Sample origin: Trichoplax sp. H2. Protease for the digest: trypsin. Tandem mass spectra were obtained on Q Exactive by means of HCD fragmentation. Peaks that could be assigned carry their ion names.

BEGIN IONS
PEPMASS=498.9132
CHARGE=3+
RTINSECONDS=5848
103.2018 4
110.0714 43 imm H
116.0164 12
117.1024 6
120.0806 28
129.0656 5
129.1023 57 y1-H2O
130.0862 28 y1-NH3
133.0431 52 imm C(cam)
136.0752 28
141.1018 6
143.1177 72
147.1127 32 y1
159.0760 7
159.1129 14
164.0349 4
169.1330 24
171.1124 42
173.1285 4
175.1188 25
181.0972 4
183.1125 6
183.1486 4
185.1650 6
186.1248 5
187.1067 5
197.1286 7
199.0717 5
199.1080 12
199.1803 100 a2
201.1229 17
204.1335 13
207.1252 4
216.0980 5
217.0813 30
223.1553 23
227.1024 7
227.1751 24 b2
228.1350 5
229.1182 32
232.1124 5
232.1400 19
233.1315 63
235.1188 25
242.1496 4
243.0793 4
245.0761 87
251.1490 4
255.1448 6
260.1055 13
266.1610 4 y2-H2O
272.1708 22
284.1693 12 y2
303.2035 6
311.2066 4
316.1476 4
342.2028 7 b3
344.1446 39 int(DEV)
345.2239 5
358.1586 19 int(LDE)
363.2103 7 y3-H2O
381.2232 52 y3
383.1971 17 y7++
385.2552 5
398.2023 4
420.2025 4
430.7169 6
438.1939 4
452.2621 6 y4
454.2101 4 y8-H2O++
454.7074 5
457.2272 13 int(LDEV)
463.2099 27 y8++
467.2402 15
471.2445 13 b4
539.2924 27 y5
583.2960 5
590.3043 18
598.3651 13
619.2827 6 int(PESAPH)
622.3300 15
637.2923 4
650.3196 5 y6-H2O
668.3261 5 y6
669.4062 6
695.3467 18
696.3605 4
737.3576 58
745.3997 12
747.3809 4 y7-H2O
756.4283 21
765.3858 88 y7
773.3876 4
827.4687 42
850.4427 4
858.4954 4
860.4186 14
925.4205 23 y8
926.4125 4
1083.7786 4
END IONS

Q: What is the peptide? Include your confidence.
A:
  ILDEVC[Carbamidomethyl]PESAPHK (prob. 99%)
Probable second peptide in the scan: AVASANVLPR, charge 2, m/z 499.29; its peaks: b2 171.11, y1 175.12, b3 242.15, y2 272.17, y3 385.26, y5 598.37, y6 669.41, y8 827.47